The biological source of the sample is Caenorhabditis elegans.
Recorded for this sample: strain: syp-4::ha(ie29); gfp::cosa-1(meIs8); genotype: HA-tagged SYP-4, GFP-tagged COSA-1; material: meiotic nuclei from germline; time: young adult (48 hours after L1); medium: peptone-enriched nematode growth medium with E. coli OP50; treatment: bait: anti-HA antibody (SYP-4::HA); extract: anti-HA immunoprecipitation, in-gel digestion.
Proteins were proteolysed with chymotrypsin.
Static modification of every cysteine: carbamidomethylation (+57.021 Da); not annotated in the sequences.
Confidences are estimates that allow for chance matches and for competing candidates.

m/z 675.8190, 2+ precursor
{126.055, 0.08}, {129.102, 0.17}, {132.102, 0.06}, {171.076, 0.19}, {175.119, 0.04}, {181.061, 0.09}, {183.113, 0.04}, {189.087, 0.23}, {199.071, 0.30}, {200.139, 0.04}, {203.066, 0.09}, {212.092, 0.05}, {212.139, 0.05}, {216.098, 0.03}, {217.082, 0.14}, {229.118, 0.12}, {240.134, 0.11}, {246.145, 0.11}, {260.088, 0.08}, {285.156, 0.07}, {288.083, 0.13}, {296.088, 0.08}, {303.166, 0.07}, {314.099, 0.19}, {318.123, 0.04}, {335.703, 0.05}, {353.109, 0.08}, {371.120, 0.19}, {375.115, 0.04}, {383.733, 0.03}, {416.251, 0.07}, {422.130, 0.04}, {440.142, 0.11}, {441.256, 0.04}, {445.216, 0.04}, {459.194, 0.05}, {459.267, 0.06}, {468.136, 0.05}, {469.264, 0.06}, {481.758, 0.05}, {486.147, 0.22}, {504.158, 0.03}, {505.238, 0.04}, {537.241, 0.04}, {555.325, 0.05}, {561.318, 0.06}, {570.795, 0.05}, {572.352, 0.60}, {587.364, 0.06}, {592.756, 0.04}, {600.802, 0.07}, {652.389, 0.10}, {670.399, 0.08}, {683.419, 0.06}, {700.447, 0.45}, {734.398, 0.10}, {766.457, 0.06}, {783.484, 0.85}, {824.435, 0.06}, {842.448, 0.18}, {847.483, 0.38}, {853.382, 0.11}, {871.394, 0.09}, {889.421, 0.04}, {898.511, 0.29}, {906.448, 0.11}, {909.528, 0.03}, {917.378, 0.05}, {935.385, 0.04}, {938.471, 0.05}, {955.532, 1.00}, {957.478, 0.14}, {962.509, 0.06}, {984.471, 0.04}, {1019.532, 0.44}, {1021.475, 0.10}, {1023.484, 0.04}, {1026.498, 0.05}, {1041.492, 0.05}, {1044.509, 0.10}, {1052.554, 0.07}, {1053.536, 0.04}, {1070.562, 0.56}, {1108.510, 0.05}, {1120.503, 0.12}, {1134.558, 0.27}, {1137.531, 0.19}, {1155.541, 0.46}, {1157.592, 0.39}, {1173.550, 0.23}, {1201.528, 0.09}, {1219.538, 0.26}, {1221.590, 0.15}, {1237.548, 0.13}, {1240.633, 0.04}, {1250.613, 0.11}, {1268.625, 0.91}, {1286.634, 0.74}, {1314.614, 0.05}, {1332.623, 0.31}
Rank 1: ESDGDM(+15.99)KRIGNL [0.99]
Molecular formula: C53H91N17O22S | Precursor error: -0.8 ppm | Cleavages seen: 11 of 11 | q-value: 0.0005 | Source protein: Ribosome production factor 2 homolog (Y54E10A.10, Q9N3F0) | Protein positions: 148-159 | Protein's organism: Caenorhabditis elegans | Order not shown by the fragments: none
Fragment matches:
955.532	y9-CH4SO
783.484	y7-CH4SO
572.352	y5
1070.562	y10-CH4SO
1155.541	b11-CH4SO
700.447	y6
1019.532	y9
1157.592	y11-CH4SO
847.483	y7
199.071	b2-H2O
898.511	y8-CH4SO
1134.558	y10
1219.538	b11
189.087	a2
486.147	b5-H2O
314.099	b3-H2O
371.120	b4-H2O
1221.590	y11
217.082	b2
288.083	int DGD
229.118	y2-NH3
246.145	y2
871.394	b8-CH4SO
1201.528	b11-H2O
260.088	int SDG
303.166	y3
285.156	y3-H2O
416.251	y4
683.419	y6-NH3
962.509	y8
132.102	y1
555.325	y5-NH3
481.758	y8++
1041.492	b10-CH4SO
917.378	b8-H2O
459.194	b8-H2O++
984.471	b9-CH4SO
375.115	int SDGD
441.256	int RIGN
935.385	b8
504.158	b5